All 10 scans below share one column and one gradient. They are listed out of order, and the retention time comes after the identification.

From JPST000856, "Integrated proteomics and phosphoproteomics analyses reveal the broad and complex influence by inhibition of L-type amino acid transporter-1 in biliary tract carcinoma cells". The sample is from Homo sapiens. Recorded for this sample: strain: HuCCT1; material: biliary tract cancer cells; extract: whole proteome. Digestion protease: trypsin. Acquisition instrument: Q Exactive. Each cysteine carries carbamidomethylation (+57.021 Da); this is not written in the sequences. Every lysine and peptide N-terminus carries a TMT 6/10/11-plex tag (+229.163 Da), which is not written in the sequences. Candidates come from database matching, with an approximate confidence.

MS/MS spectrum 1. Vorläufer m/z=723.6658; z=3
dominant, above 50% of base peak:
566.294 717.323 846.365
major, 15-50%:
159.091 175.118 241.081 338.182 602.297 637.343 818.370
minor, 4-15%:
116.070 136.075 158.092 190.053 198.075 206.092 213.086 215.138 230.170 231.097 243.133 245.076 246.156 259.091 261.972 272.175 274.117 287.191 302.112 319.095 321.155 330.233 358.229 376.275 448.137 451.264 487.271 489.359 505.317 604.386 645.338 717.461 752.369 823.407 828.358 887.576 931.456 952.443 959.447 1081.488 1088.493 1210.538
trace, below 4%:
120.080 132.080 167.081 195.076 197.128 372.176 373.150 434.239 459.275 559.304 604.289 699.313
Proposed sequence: GAEDDELEEEADWIYR [very high, 99%]
Assignments: y1 at 175.12, y2 at 338.18, y3 at 451.26, y4 at 637.34, y5 at 752.37, y6 at 823.41, y7 at 952.44, y8 at 1081.49, y9 at 1210.54, b1 at 287.19, b2 at 358.23, b3 at 487.27, b4 at 602.30, b5 at 717.32, b6 at 846.37, b7 at 959.45, b8 at 1088.49, y1-NH3 at 158.09, y2-NH3 at 321.16, y3-NH3 at 434.24, b5-H2O at 699.31, b6-H2O at 828.36, a2 at 330.23, a3 at 459.28, a6 at 818.37, a7 at 931.46, internal EL-CO at 215.14, internal EE-CO at 231.10, internal EE-H2O at 241.08, internal EL at 243.13, internal ED at 245.08, internal EE at 259.09, internal DW-CO at 274.12, internal DW at 302.11, internal ELE at 372.18, internal ADW at 373.15, Y immonium at 136.08, W immonium at 159.09, intact tag at 230.17
RT: 119.2 min

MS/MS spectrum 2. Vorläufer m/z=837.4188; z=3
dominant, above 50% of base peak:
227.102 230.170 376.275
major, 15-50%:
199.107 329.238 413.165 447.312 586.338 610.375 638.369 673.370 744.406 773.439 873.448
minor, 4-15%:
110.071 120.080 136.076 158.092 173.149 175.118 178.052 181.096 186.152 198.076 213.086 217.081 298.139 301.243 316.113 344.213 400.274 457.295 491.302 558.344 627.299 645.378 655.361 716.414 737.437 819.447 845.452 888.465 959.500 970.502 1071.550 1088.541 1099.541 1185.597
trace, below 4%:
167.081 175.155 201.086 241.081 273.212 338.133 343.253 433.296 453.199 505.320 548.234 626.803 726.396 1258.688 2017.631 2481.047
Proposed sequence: VAGESAEPEPEPEADYYAK [very high, 99%]
Assignments: y1 at 376.28, y2 at 447.31, y3 at 610.38, y4 at 773.44, y5 at 888.47, y6 at 959.50, y7 at 1088.54, y8 at 1185.60, b1 at 329.24, b2 at 400.27, b3 at 457.30, b4 at 586.34, b5 at 673.37, b6 at 744.41, b7 at 873.45, b8 at 970.50, b9 at 1099.54, b5-H2O at 655.36, b6-H2O at 726.40, a1 at 301.24, a4 at 558.34, a5 at 645.38, a6 at 716.41, a7 at 845.45, a9 at 1071.55, internal EP-CO at 199.11, internal AE at 201.09, internal ES at 217.08, internal EP at 227.10, internal AEP at 298.14, internal EAD at 316.11, internal PEAD at 413.17, internal EPEP at 453.20, Y immonium at 136.08, intact tag at 230.17
RT: 90.5 min

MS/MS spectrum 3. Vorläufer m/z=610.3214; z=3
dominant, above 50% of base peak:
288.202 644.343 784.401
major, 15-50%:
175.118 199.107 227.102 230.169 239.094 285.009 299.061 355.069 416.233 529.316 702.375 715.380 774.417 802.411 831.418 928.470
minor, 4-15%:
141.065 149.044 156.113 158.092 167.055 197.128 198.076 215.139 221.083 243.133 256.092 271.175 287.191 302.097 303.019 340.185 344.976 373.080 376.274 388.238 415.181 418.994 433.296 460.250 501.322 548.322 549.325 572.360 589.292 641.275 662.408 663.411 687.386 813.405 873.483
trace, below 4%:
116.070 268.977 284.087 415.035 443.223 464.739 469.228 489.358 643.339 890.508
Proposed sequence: GEIDASVPELEGDLR [very high, 99%]
Assignments: y1 at 175.12, y2 at 288.20, y4 at 460.25, y5 at 589.29, y6 at 702.38, y7 at 831.42, y8 at 928.47, y8^2 at 464.74, b1 at 287.19, b2 at 416.23, b3 at 529.32, b4 at 644.34, b5 at 715.38, b6 at 802.41, y1-NH3 at 158.09, y2-NH3 at 271.18, y4-NH3 at 443.22, y7-H2O at 813.41, b6-H2O at 784.40, a2 at 388.24, a3 at 501.32, a5 at 687.39, a6 at 774.42, internal VP at 197.13, internal PE-CO at 199.11, internal EI-CO at 215.14, internal PE at 227.10, internal EI at 243.13, internal EGD-H2O at 284.09, internal EGD at 302.10, internal PEL at 340.19, internal LEGD at 415.18, internal PELE at 469.23, internal PELEGD at 641.28, intact tag at 230.17
RT: 109.5 min

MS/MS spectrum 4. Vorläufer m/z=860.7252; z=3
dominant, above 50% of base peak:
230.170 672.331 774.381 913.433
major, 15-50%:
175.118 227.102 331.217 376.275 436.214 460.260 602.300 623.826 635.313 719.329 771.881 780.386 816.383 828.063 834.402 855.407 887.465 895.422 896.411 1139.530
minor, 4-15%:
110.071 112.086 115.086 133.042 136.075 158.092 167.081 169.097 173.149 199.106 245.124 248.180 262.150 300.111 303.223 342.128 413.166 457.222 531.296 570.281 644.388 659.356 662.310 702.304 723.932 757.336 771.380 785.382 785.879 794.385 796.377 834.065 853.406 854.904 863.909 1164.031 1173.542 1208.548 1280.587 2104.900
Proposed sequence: TEAQDLCRAS[+79.9663]PEPPGPESSSR [very high, 99%]
Assignments: y1 at 175.12, y2 at 262.15, y4 at 436.21, y6 at 662.31, y7 at 719.33, y8 at 816.38, y9 at 913.43, y9^2 at 457.22, y11 at 1139.53, b1 at 331.22, b2 at 460.26, b3 at 531.30, b4 at 659.36, b5 at 774.38, b6 at 887.47, b8^2 at 602.30, y1-NH3 at 158.09, y2-NH3 at 245.12, y7-NH3 at 702.30, y9-H2O at 895.42, y9-NH3 at 896.41, y12-H3PO4 at 1208.55, y16-H3PO4^2 at 854.90, b10-H3PO4^2 at 672.33, b12-H3PO4^2 at 785.38, a1 at 303.22, parent-H3PO4^3 at 828.06, internal PE-CO at 199.11, internal PE at 227.10, R-NH3 immonium at 112.09, C(cam) immonium at 133.04, intact tag at 230.17, b12-H3PO4^2 13C at 785.88, y16-H3PO4^2 13C at 855.41
RT: 67.6 min

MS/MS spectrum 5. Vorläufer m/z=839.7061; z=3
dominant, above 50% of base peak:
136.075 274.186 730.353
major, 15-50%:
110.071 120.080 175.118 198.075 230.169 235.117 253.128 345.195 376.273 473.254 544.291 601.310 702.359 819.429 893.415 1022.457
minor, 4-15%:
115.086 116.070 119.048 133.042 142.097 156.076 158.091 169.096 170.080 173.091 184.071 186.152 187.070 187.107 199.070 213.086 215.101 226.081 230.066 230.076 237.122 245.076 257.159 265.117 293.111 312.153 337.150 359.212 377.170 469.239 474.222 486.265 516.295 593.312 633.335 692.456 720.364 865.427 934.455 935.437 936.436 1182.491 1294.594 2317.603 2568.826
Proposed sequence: DQAGEYECSAENDVSFPDVR [very high, 99%]
Assignments: y1 at 175.12, y2 at 274.19, y4 at 486.27, y5 at 633.34, y6 at 720.36, y7 at 819.43, y8 at 934.46, b1 at 345.20, b2 at 473.25, b3 at 544.29, b4 at 601.31, b5 at 730.35, b6 at 893.42, b7 at 1022.46, b8 at 1182.49, y1-NH3 at 158.09, y2-NH3 at 257.16, y4-NH3 at 469.24, y6-H2O at 702.36, a3 at 516.30, a6 at 865.43, internal VS-H2O at 169.10, internal GE at 187.07, internal VS at 187.11, internal PD at 213.09, internal DV at 215.10, internal ND at 230.08, internal EY-CO at 265.12, internal EY at 293.11, internal PDV at 312.15, F immonium at 120.08, C(cam) immonium at 133.04, Y immonium at 136.08, intact tag at 230.17
RT: 98.7 min

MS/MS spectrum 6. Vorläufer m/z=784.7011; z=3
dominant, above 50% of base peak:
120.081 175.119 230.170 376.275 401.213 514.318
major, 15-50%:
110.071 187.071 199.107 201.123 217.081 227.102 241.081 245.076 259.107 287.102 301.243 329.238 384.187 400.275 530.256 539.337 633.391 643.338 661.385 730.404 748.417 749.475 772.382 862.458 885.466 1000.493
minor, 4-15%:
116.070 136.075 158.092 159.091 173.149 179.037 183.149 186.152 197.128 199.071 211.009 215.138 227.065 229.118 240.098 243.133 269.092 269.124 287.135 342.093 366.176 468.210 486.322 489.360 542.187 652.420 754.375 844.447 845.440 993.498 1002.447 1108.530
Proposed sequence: VANFSNMDEDDIELEPER [very high, 99%]
Assignments: y1 at 175.12, y3 at 401.21, y4 at 530.26, y5 at 643.34, y6 at 772.38, y7 at 885.47, y8 at 1000.49, b1 at 329.24, b2 at 400.28, b3 at 514.32, b4 at 661.39, b5 at 748.42, b6 at 862.46, b7 at 993.50, b8 at 1108.53, y1-NH3 at 158.09, y2-NH3 at 287.14, y3-NH3 at 384.19, y6-H2O at 754.38, b5-H2O at 730.40, b6-H2O at 844.45, b6-NH3 at 845.44, a1 at 301.24, a3 at 486.32, a4 at 633.39, internal EP-CO at 199.11, internal DI-CO at 201.12, internal IE-CO at 215.14, internal DE-CO at 217.08, internal DE-H2O at 227.07, internal EP at 227.10, internal DI at 229.12, internal IE at 243.13, internal DE at 245.08, F immonium at 120.08, intact tag at 230.17
RT: 111.1 min

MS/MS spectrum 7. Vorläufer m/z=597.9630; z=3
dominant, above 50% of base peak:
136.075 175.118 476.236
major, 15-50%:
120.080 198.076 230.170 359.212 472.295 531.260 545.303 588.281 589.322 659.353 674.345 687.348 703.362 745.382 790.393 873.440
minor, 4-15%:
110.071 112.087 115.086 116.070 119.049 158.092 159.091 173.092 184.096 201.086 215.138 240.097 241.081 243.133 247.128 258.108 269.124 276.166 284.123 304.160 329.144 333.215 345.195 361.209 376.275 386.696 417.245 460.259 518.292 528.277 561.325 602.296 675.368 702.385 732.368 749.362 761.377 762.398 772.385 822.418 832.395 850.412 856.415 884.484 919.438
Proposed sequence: MDLNSEQAEQLER [very high, 99%]
Assignments: y1 at 175.12, y2 at 304.16, y3 at 417.25, y4 at 545.30, y5 at 674.35, y6 at 745.38, y7 at 873.44, b1 at 361.21, b2 at 476.24, b3 at 589.32, b4 at 703.36, b5 at 790.39, b6 at 919.44, y1-NH3 at 158.09, y4-NH3 at 528.28, y7-NH3 at 856.42, b5-H2O at 772.39, a1 at 333.22, a3 at 561.33, a4 at 675.37, a5 at 762.40, internal AE-CO at 173.09, internal AE at 201.09, internal LE-CO at 215.14, internal EQ-H2O at 240.10, internal LE at 243.13, internal EQ at 258.11, internal EQA at 329.14, R-NH3 immonium at 112.09, intact tag at 230.17
RT: 85.7 min

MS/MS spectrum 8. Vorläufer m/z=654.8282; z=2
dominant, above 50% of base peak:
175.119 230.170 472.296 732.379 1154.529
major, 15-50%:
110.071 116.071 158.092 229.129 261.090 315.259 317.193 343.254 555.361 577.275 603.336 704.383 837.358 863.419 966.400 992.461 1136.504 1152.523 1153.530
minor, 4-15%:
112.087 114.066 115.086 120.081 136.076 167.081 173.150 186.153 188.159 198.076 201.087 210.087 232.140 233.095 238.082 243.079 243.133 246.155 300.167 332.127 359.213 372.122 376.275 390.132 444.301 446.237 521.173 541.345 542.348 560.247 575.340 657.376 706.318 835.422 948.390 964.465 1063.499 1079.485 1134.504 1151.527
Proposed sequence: LEMEMEAAR [very high, 99%]
Assignments: y1 at 175.12, y2 at 246.16, y3 at 317.19, y4 at 446.24, y5 at 577.28, y6 at 706.32, y7 at 837.36, y8 at 966.40, b1 at 343.25, b2 at 472.30, b3 at 603.34, b4 at 732.38, b5 at 863.42, b6 at 992.46, b7 at 1063.50, y1-NH3 at 158.09, y2-NH3 at 229.13, y3-NH3 at 300.17, y5-NH3 at 560.25, y8-H2O at 948.39, a1 at 315.26, a2 at 444.30, a3 at 575.34, a4 at 704.38, a5 at 835.42, a6 at 964.47, internal EA at 201.09, internal EM-CO at 233.10, internal EM-H2O at 243.08, internal EM at 261.09, internal MEA at 332.13, internal EME-H2O at 372.12, internal EME at 390.13, internal EMEM at 521.17, R-NH3 immonium at 112.09, intact tag at 230.17
RT: 87.0 min

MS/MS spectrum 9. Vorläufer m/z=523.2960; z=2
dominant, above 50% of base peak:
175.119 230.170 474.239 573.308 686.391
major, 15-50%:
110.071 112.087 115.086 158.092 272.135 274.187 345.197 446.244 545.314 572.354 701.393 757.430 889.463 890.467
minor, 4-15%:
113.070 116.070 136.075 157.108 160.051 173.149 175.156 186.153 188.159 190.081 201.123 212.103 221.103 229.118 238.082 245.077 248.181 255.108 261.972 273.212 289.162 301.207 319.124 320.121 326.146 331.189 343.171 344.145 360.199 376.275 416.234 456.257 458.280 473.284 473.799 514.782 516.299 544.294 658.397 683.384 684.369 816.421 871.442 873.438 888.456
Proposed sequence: DEVLANR [very high, 99%]
Assignments: y1 at 175.12, y2 at 289.16, y3 at 360.20, y4 at 473.28, y5 at 572.35, y6 at 701.39, b1 at 345.20, b2 at 474.24, b3 at 573.31, b4 at 686.39, b5 at 757.43, y1-H2O at 157.11, y1-NH3 at 158.09, y2-NH3 at 272.14, y3-NH3 at 343.17, y4-NH3 at 456.26, y6-H2O at 683.38, y6-NH3 at 684.37, a2 at 446.24, a3 at 545.31, a4 at 658.40, parent-NH3^2 at 514.78, internal EV-CO at 201.12, internal EV at 229.12, R-NH3 immonium at 112.09, intact tag at 230.17
RT: 53.5 min

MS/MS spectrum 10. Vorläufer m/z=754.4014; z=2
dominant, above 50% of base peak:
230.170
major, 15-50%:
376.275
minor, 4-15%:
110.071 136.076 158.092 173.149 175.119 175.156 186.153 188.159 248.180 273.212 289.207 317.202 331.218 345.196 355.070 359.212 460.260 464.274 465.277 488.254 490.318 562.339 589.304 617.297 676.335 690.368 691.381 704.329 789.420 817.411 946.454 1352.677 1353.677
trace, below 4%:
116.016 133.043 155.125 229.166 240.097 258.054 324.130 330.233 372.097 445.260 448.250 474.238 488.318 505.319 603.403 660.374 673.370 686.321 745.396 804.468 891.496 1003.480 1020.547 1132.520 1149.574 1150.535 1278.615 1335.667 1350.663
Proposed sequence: EEESIEGEK [very high, 99%]
Assignments: y1 at 376.28, y2 at 505.32, y3 at 562.34, y4 at 691.38, y5 at 804.47, y6 at 891.50, y7 at 1020.55, y8 at 1149.57, b1 at 359.21, b2 at 488.25, b3 at 617.30, b4 at 704.33, b5 at 817.41, b6 at 946.45, b7 at 1003.48, b8 at 1132.52, y4-H2O at 673.37, b4-H2O at 686.32, a1 at 331.22, a2 at 460.26, a3 at 589.30, a4 at 676.34, a5 at 789.42, parent-H2O^2 at 745.40, intact tag at 230.17
RT: 64.4 min